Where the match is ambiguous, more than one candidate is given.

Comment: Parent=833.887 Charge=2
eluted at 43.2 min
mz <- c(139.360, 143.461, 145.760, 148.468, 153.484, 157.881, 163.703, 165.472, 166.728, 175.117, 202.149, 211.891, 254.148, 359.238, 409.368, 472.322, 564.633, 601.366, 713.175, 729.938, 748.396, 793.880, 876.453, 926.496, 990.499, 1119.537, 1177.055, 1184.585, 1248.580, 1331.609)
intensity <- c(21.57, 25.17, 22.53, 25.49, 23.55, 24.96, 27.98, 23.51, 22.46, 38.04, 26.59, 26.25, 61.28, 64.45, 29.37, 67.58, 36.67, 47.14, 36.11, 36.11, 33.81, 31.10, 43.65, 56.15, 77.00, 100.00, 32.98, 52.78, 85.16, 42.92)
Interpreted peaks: 175.117 y1 +R; 359.238 y3 +AL; 472.322 y4 +L; 601.366 y5 +E; 748.396 y6 +M[+15.9949]; 876.453 y7 +Q; 990.499 y8 +N; 1119.537 y9 +E; 1248.580 y10 +E; 926.496 y8-64; 1184.585 y10-64; 1331.609 y11-64; 254.148 b3-18
Hits:
#1 ASLM[+15.9949]EENQM[+15.9949]ELALR (secure)
PTMs: oxidation on M4 and oxidation on M9
Molecular formula: C67H115N19O26S2
Calculated monoisotopic mass: 1665.7702 Da
Share of listed intensity explained: 62%
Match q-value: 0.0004
Precursor neutral mass: 1665.759 Da
Order not fixed by the main ion series: A1-M4, A12-L13

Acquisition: Digestion protease: trypsin. Precursors were fragmented using HCD; instrument: Orbitrap Fusion Lumos.